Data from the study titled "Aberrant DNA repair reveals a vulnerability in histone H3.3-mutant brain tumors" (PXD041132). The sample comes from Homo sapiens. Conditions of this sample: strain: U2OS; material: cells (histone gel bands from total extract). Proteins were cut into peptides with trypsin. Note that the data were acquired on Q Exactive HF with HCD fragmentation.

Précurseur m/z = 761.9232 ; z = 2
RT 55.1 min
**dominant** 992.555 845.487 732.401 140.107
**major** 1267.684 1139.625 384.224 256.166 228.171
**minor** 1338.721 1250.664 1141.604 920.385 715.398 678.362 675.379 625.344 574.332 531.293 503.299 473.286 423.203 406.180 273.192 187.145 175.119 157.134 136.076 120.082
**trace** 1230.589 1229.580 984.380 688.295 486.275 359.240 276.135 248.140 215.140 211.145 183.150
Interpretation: K[Propionyl]AQFFLGTTNK[Propionyl]R
Estimated probability: 0.75
Other candidates: [Propionyl]-KAQFFLGTTNK[Propionyl]R 0.10
The site of the modification is ambiguous.
Protein: Armadillo repeat-containing protein 1 (ARMC1, Q9NVT9); Position in protein: 130-141; Protein's organism: Homo sapiens; Measured neutral mass: 1521.832 Da
Assigned peaks (top candidate):
120.082 immonium F
157.134 a1
175.119 y1
228.171 a2
248.140 QF-CO internal
256.166 b2
276.135 QF internal
359.240 y2
384.224 b3
423.203 QFF internal
473.286 y3
503.299 a4
531.293 b4
574.332 y4
625.344 y10-H2O++
675.379 y5
678.362 b5
732.401 y6
845.487 y7
992.555 y8
1139.625 y9
1250.664 y10-NH3
1267.684 y10
1338.721 y11